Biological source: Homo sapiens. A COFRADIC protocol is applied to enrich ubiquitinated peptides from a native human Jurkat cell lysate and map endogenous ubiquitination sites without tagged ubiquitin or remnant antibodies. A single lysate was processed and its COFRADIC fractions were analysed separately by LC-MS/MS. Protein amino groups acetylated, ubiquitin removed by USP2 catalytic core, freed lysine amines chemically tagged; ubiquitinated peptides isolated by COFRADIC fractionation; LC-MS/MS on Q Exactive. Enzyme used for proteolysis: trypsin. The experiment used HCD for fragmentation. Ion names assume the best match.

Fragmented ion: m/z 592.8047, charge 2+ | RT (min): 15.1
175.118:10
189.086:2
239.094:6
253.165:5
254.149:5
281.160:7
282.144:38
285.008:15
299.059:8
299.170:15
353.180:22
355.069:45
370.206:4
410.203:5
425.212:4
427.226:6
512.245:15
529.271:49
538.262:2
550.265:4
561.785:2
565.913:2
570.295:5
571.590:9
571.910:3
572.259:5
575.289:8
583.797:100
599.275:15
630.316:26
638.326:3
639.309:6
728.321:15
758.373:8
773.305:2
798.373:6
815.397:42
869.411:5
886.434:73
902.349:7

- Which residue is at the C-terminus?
  Arginine (R).

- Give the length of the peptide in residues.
  The peptide has 10 residues.

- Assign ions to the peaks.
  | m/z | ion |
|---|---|
| 175.118 | y1 +R |
| 529.271 | y4 +PQE |
| 630.316 | y5 +T |
| 758.373 | y6 +Q |
| 815.397 | y7 +G |
| 886.434 | y8 +A |
| 299.170 | b2 +[Acetyl]-QK |
| 370.206 | b3 +A |
| 427.226 | b4 +G |
| 512.245 | y4-NH3 |
| 798.373 | y7-NH3 |
| 869.411 | y8-NH3 |
| 281.160 | b2-H2O |
| 282.144 | b2-NH3 |
| 353.180 | b3-NH3 |
| 410.203 | b4-NH3 |
| 538.262 | b5-NH3 |
| 638.326 | b6-H2O |
| 639.309 | b6-NH3 |
| 583.797 | p-H2O++ |

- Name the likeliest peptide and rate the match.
  1) [Acetyl]-QKAGQTPQER 0.98
Likely co-fragmented peptide: STSSHGTDEM[Oxidation]ESSSYR, charge 3, m/z 592.91; its peaks: b2 189.086, y3 425.212, y5 599.275, y6 728.321, b8 773.305, b9 902.349